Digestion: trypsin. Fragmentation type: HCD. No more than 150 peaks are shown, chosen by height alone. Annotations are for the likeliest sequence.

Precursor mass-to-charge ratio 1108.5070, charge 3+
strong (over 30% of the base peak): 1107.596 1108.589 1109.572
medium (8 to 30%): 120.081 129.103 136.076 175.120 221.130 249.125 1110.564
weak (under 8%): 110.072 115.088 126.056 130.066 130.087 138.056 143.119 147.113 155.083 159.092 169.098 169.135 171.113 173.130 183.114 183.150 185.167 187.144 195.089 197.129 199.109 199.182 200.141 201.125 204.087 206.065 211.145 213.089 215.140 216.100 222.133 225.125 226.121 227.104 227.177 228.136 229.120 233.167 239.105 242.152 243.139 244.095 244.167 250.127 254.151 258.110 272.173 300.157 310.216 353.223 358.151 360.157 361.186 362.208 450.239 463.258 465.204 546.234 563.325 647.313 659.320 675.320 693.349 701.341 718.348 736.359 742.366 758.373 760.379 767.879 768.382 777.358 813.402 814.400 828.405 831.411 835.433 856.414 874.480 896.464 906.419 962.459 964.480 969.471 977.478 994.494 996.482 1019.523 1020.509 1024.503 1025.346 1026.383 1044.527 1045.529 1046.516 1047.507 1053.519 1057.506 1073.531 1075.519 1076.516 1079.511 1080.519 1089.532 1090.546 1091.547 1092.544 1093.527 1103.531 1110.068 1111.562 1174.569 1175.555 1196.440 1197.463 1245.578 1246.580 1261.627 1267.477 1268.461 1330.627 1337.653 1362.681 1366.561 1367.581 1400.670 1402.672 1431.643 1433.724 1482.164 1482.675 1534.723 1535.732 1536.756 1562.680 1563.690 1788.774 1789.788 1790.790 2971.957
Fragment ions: a2 = 221.130 | Y immonium = 136.076 | F immonium = 120.081 | b2 = 249.125 | y11 = 1196.440 | y12 = 1267.477 | y15 = 1562.680 | y17 isotope = 1789.788 | y5 = 546.234 | VAG internal = 228.136 | b3 = 362.208 | y17 = 1788.774 | y13 = 1366.561 | a2 isotope = 222.133 | y15 isotope = 1563.690 | b7-H2O = 718.348 | b7 = 736.359 | b2 isotope = 250.127 | b19-NH3 2+ = 1020.509 | b8 = 835.433 | b4 = 463.258 | b29-NH3 2+ = 1534.723 | y17 2nd isotope = 1790.790 | y2 = 239.105 | b6-H2O = 647.313 | b12-NH3 = 1261.627
Best candidate: TFLTSDAVVTENKEPEPVVAGNPMDNSGYGY plus a sodium ion in place of a proton (+21.982 Da), site not determined
Confidence in the match: tentative
Precursor neutral mass: 3322.499 Da